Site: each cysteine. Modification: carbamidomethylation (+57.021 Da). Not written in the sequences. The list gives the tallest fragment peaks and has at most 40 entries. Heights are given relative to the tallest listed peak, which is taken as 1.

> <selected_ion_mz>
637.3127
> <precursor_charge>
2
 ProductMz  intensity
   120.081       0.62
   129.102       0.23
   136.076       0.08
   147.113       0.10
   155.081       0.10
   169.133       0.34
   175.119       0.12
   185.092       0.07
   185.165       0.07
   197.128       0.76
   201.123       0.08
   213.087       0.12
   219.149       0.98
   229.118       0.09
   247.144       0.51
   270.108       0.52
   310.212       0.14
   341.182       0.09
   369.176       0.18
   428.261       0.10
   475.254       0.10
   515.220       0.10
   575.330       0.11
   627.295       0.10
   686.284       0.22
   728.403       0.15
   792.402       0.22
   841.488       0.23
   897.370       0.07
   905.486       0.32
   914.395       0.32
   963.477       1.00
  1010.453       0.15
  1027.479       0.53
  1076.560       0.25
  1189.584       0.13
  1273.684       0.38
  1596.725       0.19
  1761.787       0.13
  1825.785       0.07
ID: FVLDIGNHSNSA, 0.90
PTMs: none; Elemental formula: C55H84N16O19; Calculated mass: 1272.6099 Da; Explained intensity: 36%; Backbone bonds with an ion: 5 of 11; Stretches of unproven order: F1-V2, G6-N7, H8-A12
Ion assignments:
- y5, 515.220
- y7, 686.284
- y9, 914.395
- y10, 1027.479
- b2, 247.144
- b4, 475.254
- y9-NH3, 897.370
- y10-NH3, 1010.453
- a2, 219.149
- F immonium, 120.081

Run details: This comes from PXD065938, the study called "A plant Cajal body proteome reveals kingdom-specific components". organism=Nicotiana benthamiana. Sample conditions: material: leaf nuclear fractions and isolated Cajal bodies; extract: fluorescence-activated sorted nuclei and particles, crosslink reversed; method: label-free, Orbitrap Exploris 480, top20 HCD; pooled peak list. Protein digestion was performed with trypsin. Peaks come from MaxQuant's processed lists, in which most multiply charged fragments are given as 1+.